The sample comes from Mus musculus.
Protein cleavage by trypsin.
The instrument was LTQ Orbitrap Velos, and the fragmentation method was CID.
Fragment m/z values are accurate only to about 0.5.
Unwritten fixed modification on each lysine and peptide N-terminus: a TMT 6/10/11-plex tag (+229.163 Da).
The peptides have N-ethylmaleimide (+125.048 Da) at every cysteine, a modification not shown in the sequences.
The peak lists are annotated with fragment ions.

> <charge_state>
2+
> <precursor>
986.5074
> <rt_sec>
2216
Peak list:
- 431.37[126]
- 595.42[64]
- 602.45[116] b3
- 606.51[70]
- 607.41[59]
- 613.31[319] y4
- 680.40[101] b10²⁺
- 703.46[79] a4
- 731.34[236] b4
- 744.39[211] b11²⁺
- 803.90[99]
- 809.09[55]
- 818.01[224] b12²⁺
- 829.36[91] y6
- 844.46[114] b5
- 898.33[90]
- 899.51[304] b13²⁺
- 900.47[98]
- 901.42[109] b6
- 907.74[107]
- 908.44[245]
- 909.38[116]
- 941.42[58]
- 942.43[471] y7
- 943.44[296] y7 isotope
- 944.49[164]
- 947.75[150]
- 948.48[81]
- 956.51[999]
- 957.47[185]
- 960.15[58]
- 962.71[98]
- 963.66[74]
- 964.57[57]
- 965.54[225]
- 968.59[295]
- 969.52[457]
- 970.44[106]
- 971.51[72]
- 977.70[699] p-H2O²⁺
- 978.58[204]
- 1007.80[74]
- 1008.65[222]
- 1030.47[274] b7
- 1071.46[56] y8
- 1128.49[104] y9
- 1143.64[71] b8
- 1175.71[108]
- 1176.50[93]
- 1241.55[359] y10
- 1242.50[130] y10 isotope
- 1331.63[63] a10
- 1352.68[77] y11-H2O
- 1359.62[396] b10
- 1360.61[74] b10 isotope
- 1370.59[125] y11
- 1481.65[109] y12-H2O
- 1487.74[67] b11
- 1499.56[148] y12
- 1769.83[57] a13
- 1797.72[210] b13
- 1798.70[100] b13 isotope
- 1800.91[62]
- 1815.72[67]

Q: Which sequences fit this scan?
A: SREELGELSEQFYR
Confidence in the match: 99%